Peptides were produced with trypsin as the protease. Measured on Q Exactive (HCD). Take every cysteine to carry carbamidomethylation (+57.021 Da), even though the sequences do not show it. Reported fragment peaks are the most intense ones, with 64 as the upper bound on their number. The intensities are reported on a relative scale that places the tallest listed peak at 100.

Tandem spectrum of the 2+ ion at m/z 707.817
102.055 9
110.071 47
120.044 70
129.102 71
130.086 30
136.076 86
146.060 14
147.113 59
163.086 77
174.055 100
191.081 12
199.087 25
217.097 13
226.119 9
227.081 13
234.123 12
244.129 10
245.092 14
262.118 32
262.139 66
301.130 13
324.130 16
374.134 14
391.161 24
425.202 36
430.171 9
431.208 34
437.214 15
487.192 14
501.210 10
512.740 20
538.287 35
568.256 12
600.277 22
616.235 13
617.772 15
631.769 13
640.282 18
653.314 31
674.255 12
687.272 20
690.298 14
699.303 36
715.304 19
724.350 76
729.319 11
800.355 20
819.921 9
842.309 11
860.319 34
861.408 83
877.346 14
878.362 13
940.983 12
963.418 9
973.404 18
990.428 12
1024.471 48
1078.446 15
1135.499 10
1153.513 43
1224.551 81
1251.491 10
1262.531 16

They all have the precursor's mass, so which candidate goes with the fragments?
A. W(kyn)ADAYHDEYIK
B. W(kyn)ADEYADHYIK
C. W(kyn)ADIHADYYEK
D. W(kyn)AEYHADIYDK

D, peptide W(kyn)AEYHADIYDK. Matched b and y ions stand at 4 for A, 4 for B, 4 for C and 15 for D.

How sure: very likely, 90%
Ions assigned:
- y1 +K, 147.11
- y2 +D, 262.14
- y3 +Y, 425.20
- y4 +I, 538.29
- y5 +D, 653.31
- y6 +A, 724.35
- y7 +H, 861.41
- y7^2, 431.21
- y8 +Y, 1024.47
- y8^2, 512.74
- y10 +AE, 1224.55
- b2 +W(kyn)A, 262.12
- b3 +E, 391.16
- b7, 877.35
- b8 +I, 990.43
- y1-18, 129.10
- y1-17, 130.09
- y2-18, 244.13
- b7-18^2, 430.17
- a1, 163.09
- a2, 234.12
- parent-17^2, 699.30
- int YH, 301.13
- int HAD, 324.13
- int HADI, 437.21
- int YHAD, 487.19
- int AEYH, 501.21
- imm E, 102.06
- imm H, 110.07
- imm Y, 136.08